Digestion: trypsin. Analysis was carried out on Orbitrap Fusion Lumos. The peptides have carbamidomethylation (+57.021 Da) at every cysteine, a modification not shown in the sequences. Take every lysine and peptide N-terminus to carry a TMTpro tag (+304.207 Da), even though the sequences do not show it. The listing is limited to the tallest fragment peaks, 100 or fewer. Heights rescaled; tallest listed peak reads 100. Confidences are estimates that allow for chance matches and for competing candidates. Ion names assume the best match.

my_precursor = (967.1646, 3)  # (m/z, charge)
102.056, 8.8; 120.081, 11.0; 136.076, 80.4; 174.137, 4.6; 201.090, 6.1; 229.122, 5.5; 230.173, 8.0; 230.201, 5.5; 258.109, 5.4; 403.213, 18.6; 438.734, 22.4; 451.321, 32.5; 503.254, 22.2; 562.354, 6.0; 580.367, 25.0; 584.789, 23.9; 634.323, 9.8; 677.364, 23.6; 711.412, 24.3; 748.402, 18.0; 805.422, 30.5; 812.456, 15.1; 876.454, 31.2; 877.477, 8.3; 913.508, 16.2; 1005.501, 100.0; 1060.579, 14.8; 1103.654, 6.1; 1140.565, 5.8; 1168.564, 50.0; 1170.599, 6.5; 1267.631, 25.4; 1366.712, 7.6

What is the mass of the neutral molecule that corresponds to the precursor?
Subtract 1.00728 from the m/z and multiply the result by 3: 2898.472 Da.

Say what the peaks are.
mz,ion
102.06,imm. E
120.08,imm. F
136.08,imm. Y
201.09,int EA
229.12,int VE
258.11,int GEA
451.32,y1
562.35,y2-H2O
580.37,y2
677.36,b3
711.41,y3
748.40,b4
805.42,b5
812.46,y4
876.45,b6
913.51,y5
1005.50,b7
1060.58,y6
1140.57,a8
1168.56,b8
1267.63,b9
1366.71,b10

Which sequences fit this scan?
WGEAGAEYVVESTGVFTTMEK, 99%

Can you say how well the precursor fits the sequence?
Calculated m/z: 967.1608; error: +3.9 ppm.